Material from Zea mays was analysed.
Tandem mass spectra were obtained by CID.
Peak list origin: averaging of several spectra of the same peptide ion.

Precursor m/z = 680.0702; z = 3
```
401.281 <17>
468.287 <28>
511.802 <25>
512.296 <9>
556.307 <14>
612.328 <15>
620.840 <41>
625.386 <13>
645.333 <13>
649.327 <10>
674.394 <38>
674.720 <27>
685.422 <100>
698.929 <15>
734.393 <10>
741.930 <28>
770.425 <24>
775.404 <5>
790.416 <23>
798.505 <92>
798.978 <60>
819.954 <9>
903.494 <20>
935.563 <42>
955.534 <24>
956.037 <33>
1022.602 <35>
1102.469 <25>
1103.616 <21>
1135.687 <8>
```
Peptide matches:
  KGAWLSFILSHINAVLLR (near certain)
Formula: C97H156N26O22
Order taken from the database: G2-L5, S6-F7, A14-V15, L16-R18
Fragment matches: 401.28 (y3), 468.29 (y8++), 511.80 (y9++), 512.30 (y9++ M+1), 556.31 (b5), 612.33 (b11-NH3++), 620.84 (b11++), 674.39 (prec-NH3+++), 674.72 (prec-NH3+++ M+1), 685.42 (y6), 734.39 (b13++), 741.93 (y13++), 790.42 (b7), 798.51 (y7), 903.49 (b8), 935.56 (y8), 955.53 (y17++), 956.04 (y17++ M+1), 1022.60 (y9), 1103.62 (b10), 1135.69 (y10)